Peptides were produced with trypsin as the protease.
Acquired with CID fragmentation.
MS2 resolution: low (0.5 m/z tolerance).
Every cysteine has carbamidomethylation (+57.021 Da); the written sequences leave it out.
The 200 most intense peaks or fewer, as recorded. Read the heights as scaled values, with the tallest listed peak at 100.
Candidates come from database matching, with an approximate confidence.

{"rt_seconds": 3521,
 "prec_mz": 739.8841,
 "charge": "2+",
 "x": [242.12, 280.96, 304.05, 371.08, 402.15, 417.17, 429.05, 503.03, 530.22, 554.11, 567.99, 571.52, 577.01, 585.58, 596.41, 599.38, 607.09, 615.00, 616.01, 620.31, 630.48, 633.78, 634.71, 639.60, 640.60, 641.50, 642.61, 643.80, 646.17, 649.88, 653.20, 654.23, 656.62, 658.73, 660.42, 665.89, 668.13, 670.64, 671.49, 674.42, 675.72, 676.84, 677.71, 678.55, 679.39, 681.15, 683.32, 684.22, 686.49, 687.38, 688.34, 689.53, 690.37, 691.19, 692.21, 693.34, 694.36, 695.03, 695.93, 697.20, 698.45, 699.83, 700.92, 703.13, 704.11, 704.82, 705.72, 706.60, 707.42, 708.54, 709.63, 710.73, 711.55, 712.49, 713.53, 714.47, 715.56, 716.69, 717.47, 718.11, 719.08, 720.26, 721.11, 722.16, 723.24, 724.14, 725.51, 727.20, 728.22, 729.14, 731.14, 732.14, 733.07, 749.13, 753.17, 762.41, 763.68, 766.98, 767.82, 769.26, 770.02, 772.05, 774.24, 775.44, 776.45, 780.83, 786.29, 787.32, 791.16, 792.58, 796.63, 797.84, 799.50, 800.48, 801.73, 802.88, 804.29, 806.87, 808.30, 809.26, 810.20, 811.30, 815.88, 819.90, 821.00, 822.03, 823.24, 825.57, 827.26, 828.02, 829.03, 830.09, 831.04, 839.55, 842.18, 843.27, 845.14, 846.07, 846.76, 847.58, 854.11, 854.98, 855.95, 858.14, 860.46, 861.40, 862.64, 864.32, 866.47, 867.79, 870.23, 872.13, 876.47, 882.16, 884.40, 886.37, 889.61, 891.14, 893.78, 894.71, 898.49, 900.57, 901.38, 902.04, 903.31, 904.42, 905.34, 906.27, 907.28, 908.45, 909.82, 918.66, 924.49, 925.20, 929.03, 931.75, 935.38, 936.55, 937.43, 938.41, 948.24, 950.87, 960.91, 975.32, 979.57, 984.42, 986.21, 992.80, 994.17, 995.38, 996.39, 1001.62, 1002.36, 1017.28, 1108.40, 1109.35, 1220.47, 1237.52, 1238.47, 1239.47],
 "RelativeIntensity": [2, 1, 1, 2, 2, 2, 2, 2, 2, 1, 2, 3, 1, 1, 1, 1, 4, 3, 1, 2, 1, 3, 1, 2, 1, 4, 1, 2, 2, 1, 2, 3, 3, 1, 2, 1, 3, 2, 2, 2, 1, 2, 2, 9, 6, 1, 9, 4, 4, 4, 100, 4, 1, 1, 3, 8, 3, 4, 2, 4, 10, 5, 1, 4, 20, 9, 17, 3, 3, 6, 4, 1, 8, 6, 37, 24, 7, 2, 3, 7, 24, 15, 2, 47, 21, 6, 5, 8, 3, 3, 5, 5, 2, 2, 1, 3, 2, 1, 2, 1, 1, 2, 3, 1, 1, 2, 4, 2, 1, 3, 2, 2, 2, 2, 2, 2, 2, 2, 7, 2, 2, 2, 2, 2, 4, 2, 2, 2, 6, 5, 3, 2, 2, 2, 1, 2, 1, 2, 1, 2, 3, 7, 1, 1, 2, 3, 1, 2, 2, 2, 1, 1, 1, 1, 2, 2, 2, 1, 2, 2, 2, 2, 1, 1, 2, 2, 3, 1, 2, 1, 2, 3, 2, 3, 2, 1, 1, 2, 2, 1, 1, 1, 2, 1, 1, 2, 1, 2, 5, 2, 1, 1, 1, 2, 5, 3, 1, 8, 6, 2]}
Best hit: LKENWDYLLER [90%]
Molecular formula: C68H103N17O20; Matched intensity: 8%; Bond coverage: 6 of 10; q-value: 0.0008; Precursor neutral mass: 1477.754 Da; Residues whose order the peaks leave open: N4-W5, L8-R11
Fragment annotation: 683.32: y10(2+) | 693.34: y5 | 1237.52: y9 | 808.30: y6 | 1238.47: y9 iso1 | 1108.40: y8 | 786.29: b6 | 694.36: y5 iso1 | 1109.35: y8 iso1 | 654.23: b5-17 | 530.22: y4 | 242.12: b2 | 787.32: b6 iso1 | 809.26: y6 iso1